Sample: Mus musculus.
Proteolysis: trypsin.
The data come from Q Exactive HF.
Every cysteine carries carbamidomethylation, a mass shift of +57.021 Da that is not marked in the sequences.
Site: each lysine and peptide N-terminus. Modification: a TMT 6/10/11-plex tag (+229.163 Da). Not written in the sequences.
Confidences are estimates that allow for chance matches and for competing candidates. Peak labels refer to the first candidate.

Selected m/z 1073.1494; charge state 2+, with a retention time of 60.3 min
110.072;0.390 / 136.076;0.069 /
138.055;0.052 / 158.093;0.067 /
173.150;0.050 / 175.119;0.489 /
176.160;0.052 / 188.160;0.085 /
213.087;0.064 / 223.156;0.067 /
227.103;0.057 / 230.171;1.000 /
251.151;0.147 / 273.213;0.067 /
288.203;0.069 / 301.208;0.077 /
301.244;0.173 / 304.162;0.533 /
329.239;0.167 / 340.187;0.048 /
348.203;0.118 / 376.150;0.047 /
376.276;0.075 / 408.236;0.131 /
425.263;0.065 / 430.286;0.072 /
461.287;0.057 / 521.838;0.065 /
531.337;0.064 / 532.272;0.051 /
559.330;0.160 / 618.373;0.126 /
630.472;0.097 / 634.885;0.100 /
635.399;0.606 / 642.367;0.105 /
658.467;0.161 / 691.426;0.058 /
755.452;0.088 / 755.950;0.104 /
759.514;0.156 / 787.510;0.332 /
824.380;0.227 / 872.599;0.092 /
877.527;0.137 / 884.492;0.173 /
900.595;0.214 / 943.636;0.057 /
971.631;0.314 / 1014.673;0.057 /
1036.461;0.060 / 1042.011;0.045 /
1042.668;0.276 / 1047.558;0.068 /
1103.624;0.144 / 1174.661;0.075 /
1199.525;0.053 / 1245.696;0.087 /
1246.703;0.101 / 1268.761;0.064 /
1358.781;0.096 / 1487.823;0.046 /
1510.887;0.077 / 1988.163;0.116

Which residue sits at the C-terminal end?
The residue is arginine (R).

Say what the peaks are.
Imm-H (110.07) | y1-NH3 (158.09) | y1 (175.12) | int(LH-CO) (223.16) | int(PE) (227.10) | intact tag (230.17) | int(LH) (251.15) | a1 (273.21) | y2 (288.20) | b1 (301.21) | int(PEL) (340.19) | int(PLH) (348.20) | y3-NH3 (408.24) | y3 (425.26) | int(PLHL) (461.29) | y5-NH3 (618.37) | a2 (630.47) | b8++ (634.89) | y5 (635.40) | b2 (658.47) | b9++ (691.43) | b10++ (755.95) | a3 (759.51) | b3 (787.51) | a4 (872.60) | y7 (877.53) | b4 (900.60) | a5 (943.64) | b5 (971.63) | a6 (1014.67) | b6 (1042.67) | y9 (1103.62) | y10 (1174.66) | y11 (1245.70) | y11 isotope (1246.70) | b8 (1268.76) | y12 (1358.78) | y13 (1487.82) | b10 (1510.89)

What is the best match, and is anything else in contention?
AKEIAAPELEPLHLR, probability 99%
Probable second peptide in the scan: VTEM[+15.9949]LEYPDYELDER, 2+, precursor 1074.01. Ions: y2 (304.16) | b2 (430.29) | y4 (532.27) | b3 (559.33) | y6 (824.38) | y8 (1036.46) | y9 (1199.53)